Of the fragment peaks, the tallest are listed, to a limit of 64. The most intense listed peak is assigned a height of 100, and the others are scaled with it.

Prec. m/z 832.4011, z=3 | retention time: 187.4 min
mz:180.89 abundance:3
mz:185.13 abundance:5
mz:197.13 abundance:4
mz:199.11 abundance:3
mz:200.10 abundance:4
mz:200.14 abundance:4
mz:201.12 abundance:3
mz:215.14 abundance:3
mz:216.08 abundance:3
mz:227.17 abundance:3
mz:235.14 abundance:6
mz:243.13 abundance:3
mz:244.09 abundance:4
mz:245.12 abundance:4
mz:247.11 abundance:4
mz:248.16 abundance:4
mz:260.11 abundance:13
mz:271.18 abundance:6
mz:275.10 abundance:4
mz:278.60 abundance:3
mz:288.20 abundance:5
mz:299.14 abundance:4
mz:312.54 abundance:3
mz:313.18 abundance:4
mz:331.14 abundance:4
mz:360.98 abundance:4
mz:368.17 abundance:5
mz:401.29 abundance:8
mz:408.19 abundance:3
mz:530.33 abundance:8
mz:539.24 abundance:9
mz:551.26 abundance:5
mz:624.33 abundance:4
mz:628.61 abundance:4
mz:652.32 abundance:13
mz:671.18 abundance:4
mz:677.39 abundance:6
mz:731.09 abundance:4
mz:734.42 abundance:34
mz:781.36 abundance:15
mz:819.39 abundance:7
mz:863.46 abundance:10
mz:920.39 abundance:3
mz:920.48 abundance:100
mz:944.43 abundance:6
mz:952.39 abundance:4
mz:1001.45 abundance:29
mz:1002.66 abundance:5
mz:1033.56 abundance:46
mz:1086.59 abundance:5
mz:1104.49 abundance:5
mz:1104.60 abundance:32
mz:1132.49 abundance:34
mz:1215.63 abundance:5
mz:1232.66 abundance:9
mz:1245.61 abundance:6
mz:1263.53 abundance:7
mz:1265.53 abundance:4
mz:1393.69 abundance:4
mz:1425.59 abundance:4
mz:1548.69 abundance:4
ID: MVHNGIEYGMMQAIGEGFELLR
Confidence in the match: 0.99
Elemental formula: C109H171N29O32S3 | Monoisotopic mass: 2494.1807 Da | Mass error: +0.3 ppm | Intensity explained: 79% | Cleavages seen: 17 of 21 | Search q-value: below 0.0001 | From protein: 6-phosphogluconate dehydrogenase, decarboxylating, putative (CT1874, Q8KBB5) | Organism: Chlorobaculum tepidum | Neutral mass: 2494.181 Da
Assigned peaks: 185.13 is int AI, 200.10 is int QA, 215.14 is int IE-CO, 227.17 is int LL, 243.13 is int IE, 244.09 is int GEG, 260.11 is int MQ, 271.18 is y2-NH3, 288.20 is y2, 313.18 is int QAI, 331.14 is int MQA, 368.17 is b3, 401.29 is y3, 530.33 is y4, 539.24 is b5, 624.33 is a6, 652.32 is b6, 677.39 is y5, 734.42 is y6, 781.36 is b7, 863.46 is y7, 920.48 is y8, 944.43 is b8, 1001.45 is b9, 1033.56 is y9, 1086.59 is y10-H2O, 1104.49 is a10, 1104.60 is y10, 1132.49 is b10, 1215.63 is y11-NH3, 1232.66 is y11, 1263.53 is b11

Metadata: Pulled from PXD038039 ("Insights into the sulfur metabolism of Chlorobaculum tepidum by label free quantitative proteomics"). Source species: Chlorobaculum tepidum TLS. The sample: material: whole cell lysate; time: 20 hours post incubation. The protease here was trypsin. Fragmentation = HCD.